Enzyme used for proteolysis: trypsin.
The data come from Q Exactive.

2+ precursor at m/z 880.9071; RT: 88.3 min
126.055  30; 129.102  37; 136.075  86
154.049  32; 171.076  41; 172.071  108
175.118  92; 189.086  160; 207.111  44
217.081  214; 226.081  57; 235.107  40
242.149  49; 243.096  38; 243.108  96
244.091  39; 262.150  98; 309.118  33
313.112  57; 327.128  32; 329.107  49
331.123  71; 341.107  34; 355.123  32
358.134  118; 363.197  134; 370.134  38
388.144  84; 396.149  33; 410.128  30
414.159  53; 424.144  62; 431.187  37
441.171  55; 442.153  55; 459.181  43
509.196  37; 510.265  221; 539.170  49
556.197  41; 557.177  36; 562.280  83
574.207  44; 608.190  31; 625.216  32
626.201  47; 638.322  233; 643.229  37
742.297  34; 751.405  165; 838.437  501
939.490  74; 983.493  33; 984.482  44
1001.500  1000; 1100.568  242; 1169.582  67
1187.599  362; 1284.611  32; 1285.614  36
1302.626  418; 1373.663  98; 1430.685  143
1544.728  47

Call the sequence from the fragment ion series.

The uncharged mass of the precursor at m/z 880.9071 (2+) is 1759.800 Da.

y ladder (C-terminus first), start = water + proton (19.018):
y1 175.118: +156.100 = R
y2 262.150: +87.032 = S
y3 363.197: +101.047 = T
y4 510.265: +147.068 = F
y5 638.322: +128.057 = Q
y6 751.405: +113.083 = L/I
y7 838.437: +87.032 = S
y8 1001.500: +163.063 = Y
y9 1100.568: +99.068 = V
y10 1187.599: +87.031 = S
y11 1302.626: +115.027 = D
y12 1373.663: +71.037 = A
y13 1430.685: +57.022 = G
y14 1544.728: +114.043 = N
Interval from the last y ion to the full peptide (MH+): 216.08 = a gap that may be D + T, or E + S (this step gives no order)

The b series is read from the N-terminus and starts from a proton (1.007):
b2 217.081: +216.074 = a gap that may be D + T, or E + S (this step gives no order)
b3 331.123: +114.042 = N
b4 388.144: +57.021 = G
b5 459.181: +71.037 = A
b6 574.207: +115.026 = D

What the steps support is (216.074 Da)NGADSVYSLQFTSR; they leave the rest open. Each L may be isoleucine.

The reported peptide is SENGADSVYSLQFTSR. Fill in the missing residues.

SE weighs 216.075, for the gap of 216.074.
Whole peptide: calculated 1759.801 Da, measured 1759.800.

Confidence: 0.99
Peak annotations:
y1: 175.118
y2: 262.150
y3: 363.197
y4: 510.265
y5: 638.322
y6: 751.405
y7: 838.437
y8: 1001.500
y9: 1100.568
y10: 1187.599
y11: 1302.626
y12: 1373.663
y13: 1430.685
y14: 1544.728
b2: 217.081
b3: 331.123
b4: 388.144
b5: 459.181
b6: 574.207
y8-H2O: 983.493
y8-NH3: 984.482
y10-H2O: 1169.582
y11-H2O: 1284.611
b3-H2O: 313.112
b4-H2O: 370.134
b5-H2O: 441.171
b5-NH3: 442.153
b6-H2O: 556.197
b6-NH3: 557.177
b7-H2O: 643.229
b8-H2O: 742.297
a2: 189.086
a5: 431.187
internal NG: 172.071
internal EN-H2O: 226.081
internal LQ: 242.149
internal NGA: 243.108
internal EN: 244.091
internal NGAD: 358.134
Imm-Y: 136.075
y11-H2O M+1: 1285.614